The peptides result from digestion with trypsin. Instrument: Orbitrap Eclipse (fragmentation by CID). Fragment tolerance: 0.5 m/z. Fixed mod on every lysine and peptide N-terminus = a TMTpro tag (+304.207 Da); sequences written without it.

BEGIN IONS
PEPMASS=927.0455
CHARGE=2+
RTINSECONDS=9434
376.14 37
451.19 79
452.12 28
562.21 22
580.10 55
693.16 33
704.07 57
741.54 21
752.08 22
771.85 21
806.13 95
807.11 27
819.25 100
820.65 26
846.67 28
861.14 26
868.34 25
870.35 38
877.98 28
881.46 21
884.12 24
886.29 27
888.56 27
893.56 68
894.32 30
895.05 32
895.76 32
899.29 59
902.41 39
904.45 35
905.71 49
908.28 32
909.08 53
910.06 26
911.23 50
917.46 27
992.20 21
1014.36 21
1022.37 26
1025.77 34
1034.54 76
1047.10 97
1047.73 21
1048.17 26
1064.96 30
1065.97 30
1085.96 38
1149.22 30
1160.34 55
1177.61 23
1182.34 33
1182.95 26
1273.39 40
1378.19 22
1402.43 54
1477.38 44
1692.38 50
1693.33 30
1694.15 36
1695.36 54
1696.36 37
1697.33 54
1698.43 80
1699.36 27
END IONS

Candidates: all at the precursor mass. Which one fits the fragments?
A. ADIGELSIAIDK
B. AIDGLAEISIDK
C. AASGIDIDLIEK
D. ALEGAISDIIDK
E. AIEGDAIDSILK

The peptide is AASGIDIDLIEK (C). The counts of b and y ions that match are 4 for A, 4 for B, 14 for C, 4 for D and 6 for E.

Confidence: almost certain
Annotated peaks:
m/z 819.25: b6
m/z 1047.10: b8
m/z 806.13: y4
m/z 451.19: y1
m/z 1034.54: y6
m/z 704.07: b5
m/z 1160.34: b9
m/z 580.10: y2
m/z 1402.43: b11
m/z 1477.38: y11
m/z 1273.39: b10
m/z 376.14: b1
m/z 693.16: y3
m/z 1149.22: y7
m/z 452.12: y1 13C
m/z 807.11: y4 13C